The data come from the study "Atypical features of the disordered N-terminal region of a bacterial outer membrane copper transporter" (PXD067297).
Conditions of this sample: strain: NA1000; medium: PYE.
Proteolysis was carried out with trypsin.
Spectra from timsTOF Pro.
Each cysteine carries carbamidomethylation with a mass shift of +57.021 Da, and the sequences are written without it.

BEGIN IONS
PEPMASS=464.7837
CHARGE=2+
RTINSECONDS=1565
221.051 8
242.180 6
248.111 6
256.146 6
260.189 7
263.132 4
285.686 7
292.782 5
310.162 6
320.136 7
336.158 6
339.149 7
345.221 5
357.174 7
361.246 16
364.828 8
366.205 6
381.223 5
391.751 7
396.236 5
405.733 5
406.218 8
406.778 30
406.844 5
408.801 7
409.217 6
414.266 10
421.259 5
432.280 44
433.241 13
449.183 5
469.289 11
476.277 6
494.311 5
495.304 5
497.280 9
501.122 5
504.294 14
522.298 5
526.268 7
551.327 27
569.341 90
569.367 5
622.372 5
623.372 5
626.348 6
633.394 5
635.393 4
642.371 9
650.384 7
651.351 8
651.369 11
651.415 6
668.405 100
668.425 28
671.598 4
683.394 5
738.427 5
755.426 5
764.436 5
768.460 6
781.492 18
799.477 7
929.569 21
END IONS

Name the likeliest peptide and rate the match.
FLVHATLK
Confidence in the match: 0.99

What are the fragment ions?
361.246	y3+
409.217	internal-VHAT
414.266	y4-H2O+
432.280	y4+
469.289	a4+
497.280	b4+
551.327	y5-H2O+
569.341	y5+
651.369	b6-H2O+
668.405	y6+
764.436	b7-H2O+
781.492	y7+